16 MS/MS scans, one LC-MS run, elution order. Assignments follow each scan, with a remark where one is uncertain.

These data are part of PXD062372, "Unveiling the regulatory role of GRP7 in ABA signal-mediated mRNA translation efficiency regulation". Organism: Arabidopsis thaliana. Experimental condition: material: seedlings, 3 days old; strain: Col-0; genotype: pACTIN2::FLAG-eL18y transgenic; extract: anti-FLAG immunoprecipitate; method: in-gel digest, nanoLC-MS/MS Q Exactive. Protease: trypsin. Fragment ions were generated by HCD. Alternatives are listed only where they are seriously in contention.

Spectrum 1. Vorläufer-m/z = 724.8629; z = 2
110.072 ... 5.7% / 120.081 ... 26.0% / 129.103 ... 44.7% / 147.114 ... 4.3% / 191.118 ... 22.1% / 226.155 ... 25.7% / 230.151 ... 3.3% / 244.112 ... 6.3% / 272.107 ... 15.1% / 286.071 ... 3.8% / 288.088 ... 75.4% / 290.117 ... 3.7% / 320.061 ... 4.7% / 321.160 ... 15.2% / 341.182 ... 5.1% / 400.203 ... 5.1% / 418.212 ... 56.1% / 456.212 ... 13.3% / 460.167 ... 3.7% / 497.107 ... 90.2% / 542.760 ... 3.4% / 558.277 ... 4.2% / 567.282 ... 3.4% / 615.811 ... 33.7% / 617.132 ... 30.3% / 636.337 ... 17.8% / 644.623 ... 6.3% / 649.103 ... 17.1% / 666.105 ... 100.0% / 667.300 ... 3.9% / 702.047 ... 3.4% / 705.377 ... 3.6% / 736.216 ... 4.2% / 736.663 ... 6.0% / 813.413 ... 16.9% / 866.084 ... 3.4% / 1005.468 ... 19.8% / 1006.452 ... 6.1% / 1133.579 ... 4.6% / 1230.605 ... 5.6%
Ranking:
  AFPKDDQTKPC(+71.04)K: fairly confident, 90%
Chemical formula: C63H101N17O20S
Bond coverage: 6 of 11
Fragment matches: 120.081 [immonium F], 129.103 [y_1-18], 147.114 [y_1], 191.118 [a_2], 321.160 [y_2], 341.182 [int PKD], 400.203 [y_3-18], 418.212 [y_3], 456.212 [int PKDD], 460.167 [int DDQT], 558.277 [y_9-18^2+], 567.282 [y_9^2+], 615.811 [y_10^2+], 1005.468 [y_8], 1133.579 [y_9], 1230.605 [y_10]

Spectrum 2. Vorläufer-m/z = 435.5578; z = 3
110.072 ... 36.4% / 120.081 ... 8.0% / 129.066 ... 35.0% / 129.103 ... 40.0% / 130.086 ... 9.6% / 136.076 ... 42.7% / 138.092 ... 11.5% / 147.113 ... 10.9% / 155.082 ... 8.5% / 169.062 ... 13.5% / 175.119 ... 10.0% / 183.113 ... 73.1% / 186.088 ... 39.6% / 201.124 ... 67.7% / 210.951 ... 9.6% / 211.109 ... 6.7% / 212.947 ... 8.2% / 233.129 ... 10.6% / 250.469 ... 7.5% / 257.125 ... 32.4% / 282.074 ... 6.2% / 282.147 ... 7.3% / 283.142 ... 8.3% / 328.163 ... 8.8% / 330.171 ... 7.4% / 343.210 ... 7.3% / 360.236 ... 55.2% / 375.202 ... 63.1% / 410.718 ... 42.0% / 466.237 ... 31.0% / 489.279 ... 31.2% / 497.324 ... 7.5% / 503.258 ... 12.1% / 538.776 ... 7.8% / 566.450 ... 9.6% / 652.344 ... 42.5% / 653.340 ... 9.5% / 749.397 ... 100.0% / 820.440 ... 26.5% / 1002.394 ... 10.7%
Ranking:
  EVAGQAPYEK(+57.02)R: leaning, 75%
Fragment matches: 129.066 [int AG], 136.076 [immonium Y], 175.119 [y_1], 186.088 [int GQ], 201.124 [a_2], 211.109 [b_2-18], 257.125 [int AGQ], 282.147 [b_3-18], 328.163 [int AGQA], 343.210 [y_2-17], 360.236 [y_2], 375.202 [y_5^2+], 410.718 [y_6^2+], 466.237 [y_7-17^2+], 489.279 [y_3], 503.258 [y_8^2+], 538.776 [y_9^2+], 652.344 [y_4], 749.397 [y_5], 820.440 [y_6]

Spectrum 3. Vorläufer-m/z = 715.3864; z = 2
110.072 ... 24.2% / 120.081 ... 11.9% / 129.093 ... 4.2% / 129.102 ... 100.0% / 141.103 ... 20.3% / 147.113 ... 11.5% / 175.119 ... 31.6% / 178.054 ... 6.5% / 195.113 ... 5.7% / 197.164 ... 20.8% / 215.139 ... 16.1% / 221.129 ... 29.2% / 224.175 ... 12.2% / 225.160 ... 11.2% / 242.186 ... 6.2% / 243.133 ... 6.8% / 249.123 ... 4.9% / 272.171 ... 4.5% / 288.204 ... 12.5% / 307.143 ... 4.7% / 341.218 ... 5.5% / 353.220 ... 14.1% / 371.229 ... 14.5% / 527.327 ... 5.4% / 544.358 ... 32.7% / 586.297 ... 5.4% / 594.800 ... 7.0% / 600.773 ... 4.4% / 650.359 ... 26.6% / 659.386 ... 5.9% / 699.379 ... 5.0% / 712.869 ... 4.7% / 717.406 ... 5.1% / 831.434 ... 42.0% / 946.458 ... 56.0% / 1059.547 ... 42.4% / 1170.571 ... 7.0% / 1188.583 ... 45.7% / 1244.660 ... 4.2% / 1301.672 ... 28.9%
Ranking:
  KLEIDD(+57.02)DQKLR: tentative, 60%
  KLEIDDD(+57.02)QKLR: doubtful, 15%
Fragment matches for the first candidate: 175.119 [y_1], 215.139 [int LE-28], 224.175 [b_2-18], 225.160 [b_2-17], 242.186 [b_2], 243.133 [int LE], 288.204 [y_2], 353.220 [b_3-18], 371.229 [b_3], 527.327 [y_4-17], 544.358 [y_4], 594.800 [y_9^2+], 659.386 [y_5], 831.434 [y_6], 946.458 [y_7], 1059.547 [y_8], 1170.571 [y_9-18], 1188.583 [y_9], 1301.672 [y_10]

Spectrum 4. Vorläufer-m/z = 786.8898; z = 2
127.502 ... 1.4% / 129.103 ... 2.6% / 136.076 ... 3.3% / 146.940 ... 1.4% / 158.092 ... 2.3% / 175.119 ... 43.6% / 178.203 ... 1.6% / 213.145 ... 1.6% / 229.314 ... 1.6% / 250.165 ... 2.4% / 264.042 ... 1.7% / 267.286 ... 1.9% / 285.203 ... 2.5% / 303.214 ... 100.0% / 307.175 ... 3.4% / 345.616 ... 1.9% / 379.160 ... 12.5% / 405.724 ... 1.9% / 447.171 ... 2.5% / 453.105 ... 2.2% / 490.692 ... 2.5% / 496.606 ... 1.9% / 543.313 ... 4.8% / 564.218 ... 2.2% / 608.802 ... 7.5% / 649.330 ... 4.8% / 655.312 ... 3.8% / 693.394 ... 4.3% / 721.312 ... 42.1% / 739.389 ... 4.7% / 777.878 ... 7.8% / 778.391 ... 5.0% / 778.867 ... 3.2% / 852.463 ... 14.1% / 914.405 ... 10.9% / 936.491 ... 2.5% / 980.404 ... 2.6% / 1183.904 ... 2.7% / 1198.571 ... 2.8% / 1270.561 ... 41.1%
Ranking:
  GALDGGLDIPHSDKR, carrying a sodium ion in place of a proton (+21.982 Da) at an undetermined site: doubtful, 25%
Fragment matches: 158.092 [y_1-17], 175.119 [y_1], 285.203 [y_2-18], 303.214 [y_2], 379.160 [b_4], 721.312 [b_8], 739.389 [y_6], 777.878 [p-18^2+], 852.463 [y_7], 1270.561 [b_13]

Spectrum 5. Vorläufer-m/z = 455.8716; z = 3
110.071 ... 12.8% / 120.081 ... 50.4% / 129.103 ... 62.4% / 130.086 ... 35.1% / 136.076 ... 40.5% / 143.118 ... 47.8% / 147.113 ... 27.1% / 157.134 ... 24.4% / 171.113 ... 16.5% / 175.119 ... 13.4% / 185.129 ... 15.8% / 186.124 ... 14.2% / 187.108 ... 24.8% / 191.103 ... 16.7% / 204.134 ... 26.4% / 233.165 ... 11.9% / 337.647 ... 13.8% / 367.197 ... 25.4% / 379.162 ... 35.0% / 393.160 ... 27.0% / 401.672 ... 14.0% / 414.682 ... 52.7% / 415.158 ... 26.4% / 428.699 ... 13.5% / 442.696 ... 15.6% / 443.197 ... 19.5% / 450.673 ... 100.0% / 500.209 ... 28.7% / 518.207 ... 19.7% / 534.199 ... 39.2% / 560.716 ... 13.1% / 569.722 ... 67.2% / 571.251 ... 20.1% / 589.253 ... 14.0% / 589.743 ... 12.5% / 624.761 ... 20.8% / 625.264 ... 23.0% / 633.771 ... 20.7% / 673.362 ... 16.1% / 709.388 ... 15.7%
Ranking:
  VALVNYGEDYGK, carrying a calcium ion in place of two protons (+37.947 Da) at an undetermined site: tentative, 40%
Fragment matches: 129.103 [y_1-18], 130.086 [y_1-17], 136.076 [immonium Y], 143.118 [a_2], 147.113 [y_1], 171.113 [b_2], 186.124 [y_2-18], 187.108 [y_2-17], 204.134 [y_2], 367.197 [y_3], 589.743 [y_10-17^2+], 624.761 [y_11-18^2+], 625.264 [y_11-18^2+ isotope], 633.771 [y_11^2+]

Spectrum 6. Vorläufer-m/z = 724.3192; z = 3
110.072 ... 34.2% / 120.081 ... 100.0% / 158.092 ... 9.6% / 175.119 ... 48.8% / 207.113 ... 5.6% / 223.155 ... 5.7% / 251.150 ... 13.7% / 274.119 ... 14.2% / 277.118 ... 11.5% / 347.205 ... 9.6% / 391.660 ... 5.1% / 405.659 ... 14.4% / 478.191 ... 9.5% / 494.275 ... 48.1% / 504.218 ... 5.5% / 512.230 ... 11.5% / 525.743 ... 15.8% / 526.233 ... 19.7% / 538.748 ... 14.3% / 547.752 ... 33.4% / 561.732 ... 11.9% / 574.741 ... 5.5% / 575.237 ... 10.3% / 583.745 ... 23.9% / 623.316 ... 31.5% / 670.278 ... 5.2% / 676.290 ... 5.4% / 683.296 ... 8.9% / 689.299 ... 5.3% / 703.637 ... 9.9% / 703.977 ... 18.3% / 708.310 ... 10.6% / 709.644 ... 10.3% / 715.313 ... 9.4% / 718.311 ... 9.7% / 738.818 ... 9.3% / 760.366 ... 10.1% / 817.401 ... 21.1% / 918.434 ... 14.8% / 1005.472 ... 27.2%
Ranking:
  GSFETIHIQDSTGHEFATR, carrying a calcium ion in place of two protons (+37.947 Da) at an undetermined site: fairly confident, 90%
Fragment matches: 110.072 [immonium H], 120.081 [immonium F], 158.092 [y_1-17], 175.119 [y_1], 223.155 [int IH-28], 251.150 [int IH], 274.119 [b_3-18], 277.118 [int EF], 347.205 [y_3], 405.659 [b_7^2+], 494.275 [y_4], 526.233 [b_9^2+], 574.741 [b_10-18^2+], 575.237 [b_10-17^2+], 583.745 [b_10^2+], 623.316 [y_5], 718.311 [p-18^3+], 760.366 [y_6], 817.401 [y_7], 918.434 [y_8], 1005.472 [y_9]

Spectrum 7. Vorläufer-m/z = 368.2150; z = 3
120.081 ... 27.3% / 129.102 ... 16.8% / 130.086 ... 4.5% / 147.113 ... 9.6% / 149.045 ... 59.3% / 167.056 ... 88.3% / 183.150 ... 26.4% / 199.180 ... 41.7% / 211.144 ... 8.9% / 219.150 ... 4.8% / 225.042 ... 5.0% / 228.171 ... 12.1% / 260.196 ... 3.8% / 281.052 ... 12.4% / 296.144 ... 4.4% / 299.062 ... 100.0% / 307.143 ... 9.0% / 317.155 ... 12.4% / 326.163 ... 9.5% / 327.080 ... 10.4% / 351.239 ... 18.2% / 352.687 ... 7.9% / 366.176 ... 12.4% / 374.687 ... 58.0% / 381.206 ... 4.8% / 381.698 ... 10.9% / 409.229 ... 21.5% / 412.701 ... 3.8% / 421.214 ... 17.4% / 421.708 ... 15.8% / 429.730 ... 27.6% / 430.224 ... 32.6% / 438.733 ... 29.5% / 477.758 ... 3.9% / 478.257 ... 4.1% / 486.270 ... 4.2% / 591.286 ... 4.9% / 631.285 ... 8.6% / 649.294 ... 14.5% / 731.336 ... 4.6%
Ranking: none found

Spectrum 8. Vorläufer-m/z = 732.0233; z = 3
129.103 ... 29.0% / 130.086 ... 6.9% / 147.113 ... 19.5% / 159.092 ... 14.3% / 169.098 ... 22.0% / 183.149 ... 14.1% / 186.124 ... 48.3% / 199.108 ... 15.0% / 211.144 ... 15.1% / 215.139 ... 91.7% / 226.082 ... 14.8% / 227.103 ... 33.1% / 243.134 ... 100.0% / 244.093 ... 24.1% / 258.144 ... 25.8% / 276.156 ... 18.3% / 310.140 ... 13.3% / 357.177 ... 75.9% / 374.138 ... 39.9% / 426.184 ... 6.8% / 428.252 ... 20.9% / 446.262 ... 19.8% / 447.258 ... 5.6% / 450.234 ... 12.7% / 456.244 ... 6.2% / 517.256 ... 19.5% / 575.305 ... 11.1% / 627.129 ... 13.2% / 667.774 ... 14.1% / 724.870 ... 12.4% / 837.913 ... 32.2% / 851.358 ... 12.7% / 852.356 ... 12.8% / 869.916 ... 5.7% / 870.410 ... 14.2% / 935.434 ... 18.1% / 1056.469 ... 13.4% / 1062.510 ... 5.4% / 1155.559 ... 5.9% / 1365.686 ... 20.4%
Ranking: unknown

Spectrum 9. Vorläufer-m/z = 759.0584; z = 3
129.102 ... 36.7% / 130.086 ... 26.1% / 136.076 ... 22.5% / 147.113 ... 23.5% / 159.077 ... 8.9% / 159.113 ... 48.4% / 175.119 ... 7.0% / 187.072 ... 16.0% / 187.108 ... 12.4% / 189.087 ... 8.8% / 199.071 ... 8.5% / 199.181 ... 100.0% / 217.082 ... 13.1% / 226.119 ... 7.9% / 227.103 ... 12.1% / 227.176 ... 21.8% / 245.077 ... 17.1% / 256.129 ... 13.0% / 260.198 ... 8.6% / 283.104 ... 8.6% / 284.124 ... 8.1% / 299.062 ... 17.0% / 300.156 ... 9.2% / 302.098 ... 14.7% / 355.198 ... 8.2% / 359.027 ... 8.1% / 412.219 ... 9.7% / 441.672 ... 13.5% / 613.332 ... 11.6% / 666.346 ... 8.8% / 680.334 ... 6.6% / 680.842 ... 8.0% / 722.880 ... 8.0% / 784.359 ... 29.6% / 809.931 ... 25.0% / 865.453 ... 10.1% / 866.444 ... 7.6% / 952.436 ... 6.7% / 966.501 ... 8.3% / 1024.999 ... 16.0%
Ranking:
  LLGEDEPE(+57.02)KLQTHFSAYIK: doubtful, 25%
  LLGEDEPEK(+57.02)LQTHFSAYIK: doubtful, 10%
Fragment matches for the first candidate: 129.102 [y_1-18], 130.086 [y_1-17], 136.076 [immonium Y], 147.113 [y_1], 199.181 [a_2], 227.176 [b_2], 260.198 [y_2], 300.156 [int LGE], 302.098 [int GED], 412.219 [int PE(+57.02)K], 809.931 [y_13^2+], 865.453 [y_7], 966.501 [y_8], 1024.999 [y_17^2+]

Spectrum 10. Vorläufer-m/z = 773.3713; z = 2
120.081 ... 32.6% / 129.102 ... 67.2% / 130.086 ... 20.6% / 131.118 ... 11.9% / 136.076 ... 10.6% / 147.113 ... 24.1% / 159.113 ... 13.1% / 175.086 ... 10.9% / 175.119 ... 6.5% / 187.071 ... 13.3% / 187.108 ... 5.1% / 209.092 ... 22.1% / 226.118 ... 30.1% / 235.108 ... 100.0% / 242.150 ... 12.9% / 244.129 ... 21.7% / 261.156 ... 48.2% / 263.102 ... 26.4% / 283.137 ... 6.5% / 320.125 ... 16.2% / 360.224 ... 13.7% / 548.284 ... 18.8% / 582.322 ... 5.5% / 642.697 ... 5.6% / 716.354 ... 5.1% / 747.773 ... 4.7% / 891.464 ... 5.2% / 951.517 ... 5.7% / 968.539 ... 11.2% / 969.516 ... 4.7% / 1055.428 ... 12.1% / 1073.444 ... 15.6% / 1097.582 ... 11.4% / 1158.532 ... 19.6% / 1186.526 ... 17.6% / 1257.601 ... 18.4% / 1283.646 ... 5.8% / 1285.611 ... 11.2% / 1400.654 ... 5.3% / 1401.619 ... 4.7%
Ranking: not identified

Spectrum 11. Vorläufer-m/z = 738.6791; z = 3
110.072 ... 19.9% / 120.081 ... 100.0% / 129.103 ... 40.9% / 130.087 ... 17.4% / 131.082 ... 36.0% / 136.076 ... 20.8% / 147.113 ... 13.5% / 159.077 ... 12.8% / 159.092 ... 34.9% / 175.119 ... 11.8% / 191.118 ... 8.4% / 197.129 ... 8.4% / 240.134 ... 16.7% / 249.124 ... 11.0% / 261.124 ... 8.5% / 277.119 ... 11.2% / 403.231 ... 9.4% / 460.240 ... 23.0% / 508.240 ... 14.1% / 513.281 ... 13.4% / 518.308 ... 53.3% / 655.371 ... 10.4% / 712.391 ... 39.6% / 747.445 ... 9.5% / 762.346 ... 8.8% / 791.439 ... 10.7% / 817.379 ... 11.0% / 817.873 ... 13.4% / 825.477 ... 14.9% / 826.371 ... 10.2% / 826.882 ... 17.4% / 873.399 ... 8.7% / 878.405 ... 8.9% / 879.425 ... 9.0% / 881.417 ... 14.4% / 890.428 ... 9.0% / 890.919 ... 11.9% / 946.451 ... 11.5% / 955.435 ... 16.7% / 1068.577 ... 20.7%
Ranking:
  SAFEKLESIYGSFEKPSEK + a calcium ion in place of two protons (+37.947 Da) (site open): tentative, 40%
Fragment matches: 120.081 [immonium F], 129.103 [y_1-18], 130.087 [y_1-17], 131.082 [a_2], 136.076 [immonium Y], 147.113 [y_1], 159.077 [b_2], 460.240 [y_4], 817.379 [y_14-18^2+], 817.873 [y_14-17^2+], 881.417 [y_15-18^2+], 890.428 [y_15^2+]

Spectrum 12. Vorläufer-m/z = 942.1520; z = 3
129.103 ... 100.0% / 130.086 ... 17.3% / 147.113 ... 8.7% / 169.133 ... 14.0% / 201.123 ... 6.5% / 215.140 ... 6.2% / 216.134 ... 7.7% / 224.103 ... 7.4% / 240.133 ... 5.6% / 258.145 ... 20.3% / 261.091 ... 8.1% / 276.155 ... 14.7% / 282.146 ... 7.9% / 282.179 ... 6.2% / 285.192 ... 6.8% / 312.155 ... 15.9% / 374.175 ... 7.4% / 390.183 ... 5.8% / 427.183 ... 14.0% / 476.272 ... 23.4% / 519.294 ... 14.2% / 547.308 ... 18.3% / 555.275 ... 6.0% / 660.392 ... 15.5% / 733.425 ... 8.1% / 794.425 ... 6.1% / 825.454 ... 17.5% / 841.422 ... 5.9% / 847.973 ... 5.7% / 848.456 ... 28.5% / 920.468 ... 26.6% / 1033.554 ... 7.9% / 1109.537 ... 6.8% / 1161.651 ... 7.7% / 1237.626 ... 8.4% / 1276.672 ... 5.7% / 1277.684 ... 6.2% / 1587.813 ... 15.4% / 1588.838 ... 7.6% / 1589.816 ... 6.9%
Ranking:
  KGVSFTIDC(+71.04)SKPVDDKIMEIASLEK: leaning, 70%
Fragment matches: 129.103 [y_1-18], 130.086 [y_1-17], 147.113 [y_1], 201.123 [int SL], 215.140 [int TI], 216.134 [int SK], 258.145 [y_2-18], 261.091 [int ME], 276.155 [y_2], 285.192 [b_3], 312.155 [int PVD], 374.175 [int IME], 390.183 [int C(+71.04)SK], 427.183 [int PVDD], 476.272 [y_4], 519.294 [b_5], 547.308 [y_5], 555.275 [b_10^2+], 660.392 [y_6], 733.425 [b_7], 794.425 [y_14^2+], 848.456 [b_8], 920.468 [y_8], 1033.554 [y_9], 1109.537 [b_10], 1161.651 [y_10], 1237.626 [b_11], 1276.672 [y_11], 1277.684 [y_11 isotope], 1587.813 [y_14]

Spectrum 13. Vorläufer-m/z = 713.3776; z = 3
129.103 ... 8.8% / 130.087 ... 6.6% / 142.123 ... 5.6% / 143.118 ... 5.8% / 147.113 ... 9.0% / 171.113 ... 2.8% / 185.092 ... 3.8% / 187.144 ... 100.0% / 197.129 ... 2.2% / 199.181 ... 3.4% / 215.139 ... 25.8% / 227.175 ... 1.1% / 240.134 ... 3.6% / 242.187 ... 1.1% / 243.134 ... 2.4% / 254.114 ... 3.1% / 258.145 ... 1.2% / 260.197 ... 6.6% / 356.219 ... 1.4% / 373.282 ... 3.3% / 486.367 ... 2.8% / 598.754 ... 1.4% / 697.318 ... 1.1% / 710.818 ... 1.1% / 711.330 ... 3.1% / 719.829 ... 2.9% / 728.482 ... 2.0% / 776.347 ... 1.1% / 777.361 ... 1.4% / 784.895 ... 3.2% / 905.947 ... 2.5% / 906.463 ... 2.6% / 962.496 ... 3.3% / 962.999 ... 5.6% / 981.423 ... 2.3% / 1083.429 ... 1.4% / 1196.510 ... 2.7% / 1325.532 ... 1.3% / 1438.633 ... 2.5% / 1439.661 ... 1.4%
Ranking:
  TILGSVGAETEDSQIELLLK and a sodium ion in place of a proton (+21.982 Da), position not fixed by the fragments: tentative, 40%
Fragment matches: 129.103 [y_1-18], 130.087 [y_1-17], 143.118 [int LG-28], 147.113 [y_1], 171.113 [int LG], 187.144 [y_3^2+], 197.129 [b_2-18], 199.181 [int IL-28], 215.139 [b_2], 227.175 [int IL], 240.134 [int LGS-18], 242.187 [y_2-18], 243.134 [int IE], 258.145 [int LGS], 260.197 [y_2], 356.219 [int IEL], 373.282 [y_3], 486.367 [y_4], 962.496 [y_18^2+], 962.999 [y_18^2+ isotope]

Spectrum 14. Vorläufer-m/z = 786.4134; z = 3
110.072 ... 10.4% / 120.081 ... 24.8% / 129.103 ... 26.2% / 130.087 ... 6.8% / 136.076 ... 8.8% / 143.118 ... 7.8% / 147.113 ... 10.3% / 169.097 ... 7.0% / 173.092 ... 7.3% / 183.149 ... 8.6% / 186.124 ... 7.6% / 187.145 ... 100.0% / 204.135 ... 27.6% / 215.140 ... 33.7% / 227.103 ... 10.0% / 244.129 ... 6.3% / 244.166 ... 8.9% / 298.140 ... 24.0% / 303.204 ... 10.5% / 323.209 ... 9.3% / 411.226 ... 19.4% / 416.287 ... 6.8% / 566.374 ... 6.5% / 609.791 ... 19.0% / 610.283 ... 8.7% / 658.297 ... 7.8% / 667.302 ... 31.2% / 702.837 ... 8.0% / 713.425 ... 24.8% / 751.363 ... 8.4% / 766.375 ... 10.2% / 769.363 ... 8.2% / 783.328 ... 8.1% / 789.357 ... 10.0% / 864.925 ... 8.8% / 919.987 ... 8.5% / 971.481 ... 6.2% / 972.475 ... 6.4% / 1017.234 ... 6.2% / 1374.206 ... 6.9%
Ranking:
  TLTSVHEAILDDVVLPAEIVGK with a calcium ion in place of two protons (+37.947 Da) (unlocalised): tentative, 40%
Fragment matches: 110.072 [immonium H], 129.103 [y_1-18], 130.087 [y_1-17], 147.113 [y_1], 169.097 [int PA], 186.124 [y_2-18], 187.145 [a_2], 204.135 [y_2], 215.140 [b_2], 298.140 [int PAE], 303.204 [y_3], 411.226 [int LPAE], 416.287 [y_4], 609.791 [b_11^2+], 658.297 [b_12-18^2+], 667.302 [b_12^2+], 713.425 [y_7], 766.375 [b_14^2+], 971.481 [b_18^2+]

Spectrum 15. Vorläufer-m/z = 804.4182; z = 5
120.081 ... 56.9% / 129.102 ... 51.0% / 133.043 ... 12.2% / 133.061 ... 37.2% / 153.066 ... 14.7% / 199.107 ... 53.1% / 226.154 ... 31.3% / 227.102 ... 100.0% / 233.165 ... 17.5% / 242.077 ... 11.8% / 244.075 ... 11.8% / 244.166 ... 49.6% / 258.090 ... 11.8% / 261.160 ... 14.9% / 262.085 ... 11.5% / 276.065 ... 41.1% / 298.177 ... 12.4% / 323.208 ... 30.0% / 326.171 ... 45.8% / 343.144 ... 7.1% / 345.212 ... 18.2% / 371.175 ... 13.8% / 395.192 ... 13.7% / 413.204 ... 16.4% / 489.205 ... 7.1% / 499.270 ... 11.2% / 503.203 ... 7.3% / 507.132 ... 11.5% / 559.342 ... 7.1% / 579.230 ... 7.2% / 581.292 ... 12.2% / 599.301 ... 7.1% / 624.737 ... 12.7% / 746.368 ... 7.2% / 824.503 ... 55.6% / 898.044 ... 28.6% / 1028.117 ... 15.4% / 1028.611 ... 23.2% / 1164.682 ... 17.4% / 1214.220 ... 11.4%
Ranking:
  DC(+57.02)GC(+71.04)KPC(+57.02)IC(+57.02)TVPEVSSVFIFPPKPKDVLTITLTPK: tentative, 40%
Fragment matches: 120.081 [immonium F], 129.102 [y_1-18], 133.043 [immonium C(cam)], 226.154 [y_2-18], 244.166 [y_2], 276.065 [b_2], 298.177 [int TVP], 323.208 [int PPK], 326.171 [int VPE], 345.212 [y_3], 371.175 [int PC(+57.02)I], 413.204 [int PEVS], 499.270 [int KPC(+57.02)I], 503.203 [b_8^2+], 507.132 [b_4], 559.342 [y_5], 599.301 [int PEVSSV], 624.737 [b_10-18^2+], 824.503 [y_15^2+], 898.044 [y_16^2+], 1028.117 [y_18^2+], 1028.611 [y_18^2+ isotope], 1164.682 [y_21^2+], 1214.220 [y_22^2+]

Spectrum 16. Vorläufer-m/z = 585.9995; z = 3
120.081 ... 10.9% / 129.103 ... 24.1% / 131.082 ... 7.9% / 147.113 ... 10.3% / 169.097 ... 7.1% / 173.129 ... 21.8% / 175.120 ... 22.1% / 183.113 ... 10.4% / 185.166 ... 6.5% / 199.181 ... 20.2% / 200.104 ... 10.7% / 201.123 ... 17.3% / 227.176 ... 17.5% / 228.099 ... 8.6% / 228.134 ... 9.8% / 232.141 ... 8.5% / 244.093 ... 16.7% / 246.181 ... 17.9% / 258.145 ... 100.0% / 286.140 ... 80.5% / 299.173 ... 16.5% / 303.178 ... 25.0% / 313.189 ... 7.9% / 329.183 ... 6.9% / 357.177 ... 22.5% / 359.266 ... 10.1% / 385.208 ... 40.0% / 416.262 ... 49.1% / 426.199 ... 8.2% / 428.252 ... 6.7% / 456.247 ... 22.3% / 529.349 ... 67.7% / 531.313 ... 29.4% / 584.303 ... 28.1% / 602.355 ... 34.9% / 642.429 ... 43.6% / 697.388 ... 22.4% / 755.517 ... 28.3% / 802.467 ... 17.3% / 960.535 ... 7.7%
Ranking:
  (+57.02)-DIVAQIVSASIAGDIVK: tentative, 60%
  D(+57.02)IVAQIVSASIAGDIVK: doubtful, 10%
Fragment matches for the first candidate: 129.103 [y_1-18], 147.113 [y_1], 173.129 [int SI-28], 183.113 [int SI-18], 200.104 [int AQ], 201.123 [int SI], 244.093 [int AGD], 246.181 [y_2], 258.145 [a_2], 286.140 [b_2], 299.173 [int VAQ], 313.189 [int AQI], 329.183 [int SIAG], 357.177 [int IAGD], 359.266 [y_3], 385.208 [b_3], 428.252 [y_9-18^2+], 456.247 [b_4], 531.313 [y_5], 584.303 [b_5], 602.355 [y_6], 697.388 [b_6], 802.467 [y_8], 960.535 [y_10]